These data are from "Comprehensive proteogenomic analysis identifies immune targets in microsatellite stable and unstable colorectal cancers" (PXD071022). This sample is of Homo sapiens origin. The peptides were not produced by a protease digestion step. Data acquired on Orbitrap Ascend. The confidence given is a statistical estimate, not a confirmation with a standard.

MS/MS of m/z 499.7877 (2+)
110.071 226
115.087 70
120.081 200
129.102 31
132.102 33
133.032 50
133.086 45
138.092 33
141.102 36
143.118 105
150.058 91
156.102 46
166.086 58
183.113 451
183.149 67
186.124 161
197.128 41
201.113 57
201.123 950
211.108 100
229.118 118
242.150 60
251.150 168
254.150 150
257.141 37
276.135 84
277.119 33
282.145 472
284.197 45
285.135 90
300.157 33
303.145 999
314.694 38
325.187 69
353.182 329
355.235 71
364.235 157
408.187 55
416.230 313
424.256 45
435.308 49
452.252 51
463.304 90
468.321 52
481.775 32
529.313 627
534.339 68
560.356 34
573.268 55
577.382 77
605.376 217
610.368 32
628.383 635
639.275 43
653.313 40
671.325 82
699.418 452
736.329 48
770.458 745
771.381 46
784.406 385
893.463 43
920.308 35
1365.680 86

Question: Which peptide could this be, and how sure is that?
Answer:
#1 EVAAVLLHF (very strong, 99%)

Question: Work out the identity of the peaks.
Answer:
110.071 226 immonium H
115.087 70 ?
120.081 200 immonium F
129.102 31 ?
132.102 33 ?
133.032 50 ?
133.086 45 ?
138.092 33 ?
141.102 36 ?
143.118 105 ?
150.058 91 ?
156.102 46 ?
166.086 58 y1
183.113 451 ?
183.149 67 ?
186.124 161 ?
197.128 41 ?
201.113 57 ?
201.123 950 a2
211.108 100 b2-H2O
229.118 118 b2
242.150 60 internal VAA
251.150 168 internal LH
254.150 150 ?
257.141 37 ?
276.135 84 ?
277.119 33 ?
282.145 472 b3-H2O
284.197 45 internal AVL
285.135 90 y2-H2O
300.157 33 b3
303.145 999 y2
314.694 38 y5^2+
325.187 69 ?
353.182 329 b4-H2O
355.235 71 internal AAVL
364.235 157 internal LLH
408.187 55 ?
416.230 313 y3
424.256 45 ?
435.308 49 ?
452.252 51 b5-H2O
463.304 90 internal VLLH
468.321 52 ?
481.775 32 ?
529.313 627 y4
534.339 68 ?
560.356 34 ?
573.268 55 ?
577.382 77 ?
605.376 217 ?
610.368 32 ?
628.383 635 y5
639.275 43 ?
653.313 40 ?
671.325 82 ?
699.418 452 y6
736.329 48 ?
770.458 745 y7
771.381 46 ?
784.406 385 ?
893.463 43 ?
920.308 35 ?
1365.680 86 ?

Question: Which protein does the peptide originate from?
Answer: Exocyst complex component 5 (EXOC5, O00471), residues 214 to 222.

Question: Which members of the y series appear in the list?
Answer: y1, y2, y3, y4, y5, y6 and y7.

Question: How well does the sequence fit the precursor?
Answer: Against the calculated m/z of 499.7871, the error is +1.2 ppm.

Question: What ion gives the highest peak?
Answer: Ion: y2. m/z: 303.145. Corresponds to the last 2 residues (HF), charge 1+.